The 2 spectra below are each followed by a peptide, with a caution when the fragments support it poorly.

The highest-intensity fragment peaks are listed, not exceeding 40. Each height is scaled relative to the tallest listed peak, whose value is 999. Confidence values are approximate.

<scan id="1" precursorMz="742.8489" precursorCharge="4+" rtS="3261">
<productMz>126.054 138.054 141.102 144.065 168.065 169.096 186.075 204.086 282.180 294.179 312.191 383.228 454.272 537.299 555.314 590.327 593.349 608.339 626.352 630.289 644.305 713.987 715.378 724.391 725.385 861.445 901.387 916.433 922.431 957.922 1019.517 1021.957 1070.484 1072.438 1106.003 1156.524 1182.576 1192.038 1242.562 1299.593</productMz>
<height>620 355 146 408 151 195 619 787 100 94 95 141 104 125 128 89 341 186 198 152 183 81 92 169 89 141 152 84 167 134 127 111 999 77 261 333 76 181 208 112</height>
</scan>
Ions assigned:
- y5, 593.349
- y6, 724.391
- y7, 861.445
- y9, 1019.517
- y10, 1182.576
- y15 2+, 901.387
- y16 2+, 957.922
- y17 2+, 1021.957
- y18 2+, 1070.484
- y18 3+, 713.987
- y19 2+, 1106.003
- y20 2+, 1156.524
- y21 2+, 1192.038
- y22 2+, 1242.562
- b2, 169.096
- b3, 282.180
- b4, 383.228
- b5, 454.272
- b6, 555.314
- b7, 626.352
- b6-H2O, 537.299
- b7-H2O, 608.339
- a2, 141.102
- HexNAc fragment oxonium, 138.054
- HexNAc fragment oxonium, 144.065
- HexNAc-2H2O oxonium, 168.065
- HexNAc-H2O oxonium, 186.075
- HexNAc oxonium, 204.086
- Y0 3+, 922.431
- PLT-H2O internal, 294.179
- PLT internal, 312.191
Top hit: APLTATAPQLDDEEMYSAHMPAHLR and O-linked sugar of composition HexNAc1 (+203.079 Da), position not fixed by the fragments
Est. probability: 90%

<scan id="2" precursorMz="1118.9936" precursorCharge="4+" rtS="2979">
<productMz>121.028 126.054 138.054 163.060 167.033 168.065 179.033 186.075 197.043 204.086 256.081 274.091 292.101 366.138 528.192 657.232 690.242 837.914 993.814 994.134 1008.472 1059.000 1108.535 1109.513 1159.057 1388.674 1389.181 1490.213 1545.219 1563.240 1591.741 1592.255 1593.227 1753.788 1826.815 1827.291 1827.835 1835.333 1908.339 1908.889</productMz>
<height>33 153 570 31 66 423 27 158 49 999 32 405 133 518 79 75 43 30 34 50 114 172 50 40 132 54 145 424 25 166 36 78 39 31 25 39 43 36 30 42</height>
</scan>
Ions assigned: -
Top hit: no confident match

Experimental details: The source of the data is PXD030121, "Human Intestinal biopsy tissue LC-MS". The sample comes from Homo sapiens. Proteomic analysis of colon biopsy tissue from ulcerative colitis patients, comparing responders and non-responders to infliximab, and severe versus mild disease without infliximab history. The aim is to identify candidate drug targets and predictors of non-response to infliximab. Biopsy ground in liquid nitrogen, TCA/acetone precipitation, urea solubilisation, reduction/alkylation, trypsin digestion; EASY-nLC 1200 nanoflow LC, Orbitrap Exploris 480, label-free. Experimental condition: material: colon biopsy tissue; clinical group: severe ulcerative colitis; treatment: none (no infliximab history). Digestion was done with trypsin. Run on Orbitrap Exploris 480, fragmented with HCD.